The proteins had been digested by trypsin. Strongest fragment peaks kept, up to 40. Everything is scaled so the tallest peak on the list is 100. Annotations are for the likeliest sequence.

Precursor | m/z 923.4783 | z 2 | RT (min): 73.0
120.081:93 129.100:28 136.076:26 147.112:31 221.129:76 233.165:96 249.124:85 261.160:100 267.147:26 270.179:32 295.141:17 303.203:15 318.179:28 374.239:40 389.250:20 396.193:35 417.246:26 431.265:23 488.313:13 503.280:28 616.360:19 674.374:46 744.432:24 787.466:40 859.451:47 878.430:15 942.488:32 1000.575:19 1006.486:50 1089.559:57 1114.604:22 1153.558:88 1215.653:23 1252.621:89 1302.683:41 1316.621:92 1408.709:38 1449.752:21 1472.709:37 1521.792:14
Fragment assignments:
147.112: y(1)
303.203: y(3)
503.280: y(5)
616.360: y(6)
744.432: y(7)
859.451: y(8)
1006.486: y(9)
1153.558: y(10)
1316.621: y(11)
261.160: b(2)
374.239: b(3)
431.265: b(4)
1472.709: b(12)
942.488: y(9)-CH4SO
1089.559: y(10)-CH4SO
1252.621: y(11)-CH4SO
1408.709: y(13)-CH4SO
1521.792: y(14)-CH4SO
233.165: a(2)
270.179: LGV internal
318.179: FLG internal
417.246: FLGV internal
120.081: imm F
136.076: imm Y
Best hit: LFLGVYFM[Oxidation]DQIEAGVK - high
Theoretical neutral mass: 1844.9383 Da
Precursor mass error: +2.1 ppm
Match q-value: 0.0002
Order taken from the database: L1-F2, G14-V15